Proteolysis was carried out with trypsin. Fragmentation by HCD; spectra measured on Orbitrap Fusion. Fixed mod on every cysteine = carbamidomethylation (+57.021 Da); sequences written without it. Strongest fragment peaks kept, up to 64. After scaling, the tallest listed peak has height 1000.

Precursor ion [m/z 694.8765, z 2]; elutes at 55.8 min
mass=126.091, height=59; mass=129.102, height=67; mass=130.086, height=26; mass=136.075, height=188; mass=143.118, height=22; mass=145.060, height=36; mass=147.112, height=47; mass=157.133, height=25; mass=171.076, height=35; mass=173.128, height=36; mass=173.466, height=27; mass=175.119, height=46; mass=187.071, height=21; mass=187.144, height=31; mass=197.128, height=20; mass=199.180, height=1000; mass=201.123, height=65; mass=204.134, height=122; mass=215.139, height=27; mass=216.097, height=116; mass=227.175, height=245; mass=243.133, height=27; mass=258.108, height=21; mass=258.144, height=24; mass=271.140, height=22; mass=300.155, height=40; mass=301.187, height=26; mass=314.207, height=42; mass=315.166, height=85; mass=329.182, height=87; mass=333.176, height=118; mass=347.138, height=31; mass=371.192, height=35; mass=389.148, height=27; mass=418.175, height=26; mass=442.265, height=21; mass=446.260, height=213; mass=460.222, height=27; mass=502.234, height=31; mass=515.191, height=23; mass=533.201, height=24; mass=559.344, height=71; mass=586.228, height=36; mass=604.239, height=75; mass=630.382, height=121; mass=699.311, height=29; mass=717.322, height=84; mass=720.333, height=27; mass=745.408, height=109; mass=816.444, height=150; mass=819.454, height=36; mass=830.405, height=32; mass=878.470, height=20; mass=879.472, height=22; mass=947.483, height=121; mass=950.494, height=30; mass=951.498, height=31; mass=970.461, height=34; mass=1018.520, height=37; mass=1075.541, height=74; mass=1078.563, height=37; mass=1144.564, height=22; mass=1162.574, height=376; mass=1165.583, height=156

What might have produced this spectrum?
1. LISGAMADAIIEGK, probability 0.99

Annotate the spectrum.
129.102 = y1-H2O+, 130.086 = y1-NH3+, 145.060 = int SG, 147.112 = y1+, 173.128 = int IS-CO, 187.071 = int AD, 199.180 = a2+, 201.123 = int IS, 204.134 = y2+, 215.139 = int IE-CO, 216.097 = int SGA, 227.175 = b2+, 243.133 = int IE, 258.108 = int ADA, 258.144 = int ISG, 300.155 = int DAI, 314.207 = b3+, 315.166 = y3-H2O+, 329.182 = int ISGA, 333.176 = y3+, 347.138 = int SGAM, 371.192 = int ADAI, 389.148 = int AMAD, 442.265 = b5+, 446.260 = y4+, 559.344 = y5+, 630.382 = y6+, 745.408 = y7+, 816.444 = y8+, 830.405 = b9+, 947.483 = y9+, 1018.520 = y10+, 1075.541 = y11+, 1144.564 = y12-H2O+, 1162.574 = y12+

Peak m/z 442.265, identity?
Peak m/z 442.265 -> b5+: the first 5 residues (LISGA), charge 1+.